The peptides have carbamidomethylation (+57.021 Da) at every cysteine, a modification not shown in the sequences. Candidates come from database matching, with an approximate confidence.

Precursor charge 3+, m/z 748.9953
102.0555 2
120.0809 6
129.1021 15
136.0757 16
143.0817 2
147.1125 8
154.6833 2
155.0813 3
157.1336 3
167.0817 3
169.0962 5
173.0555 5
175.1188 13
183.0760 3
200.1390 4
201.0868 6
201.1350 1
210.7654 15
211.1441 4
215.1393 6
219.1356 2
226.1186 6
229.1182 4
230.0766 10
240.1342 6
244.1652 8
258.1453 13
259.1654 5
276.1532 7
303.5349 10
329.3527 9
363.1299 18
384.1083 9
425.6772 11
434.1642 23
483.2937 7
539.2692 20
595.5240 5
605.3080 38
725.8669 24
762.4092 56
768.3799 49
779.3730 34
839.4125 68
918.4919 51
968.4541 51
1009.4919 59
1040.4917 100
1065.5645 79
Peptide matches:
#1 GGDGDEAEAKEFAEAYTEVEK: 0.90
Mods: none
Calculated monoisotopic mass: 2243.9706 Da
Matched intensity: 31%
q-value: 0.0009
Neutral mass: 2243.964 Da
Explained peaks: 839.4125 -> y7+ | 968.4541 -> y8+ | 768.3799 -> y6+ | 605.3080 -> y5+ | 136.0757 -> Y immonium | 129.1021 -> y1-H2O+ | 258.1453 -> y2-H2O+ | 230.0766 -> b3+ | 147.1125 -> y1+ | 276.1532 -> y2+ | 120.0809 -> F immonium | 102.0555 -> E immonium

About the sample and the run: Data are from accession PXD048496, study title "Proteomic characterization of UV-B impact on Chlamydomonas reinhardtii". organism=Chlamydomonas reinhardtii. Recorded for this sample: material: cells, membrane-enriched pellet; treatment: control (UV-B blocked); time: 16 h; medium: High Salt Medium. The digest was prepared with trypsin. Run on Q Exactive HF.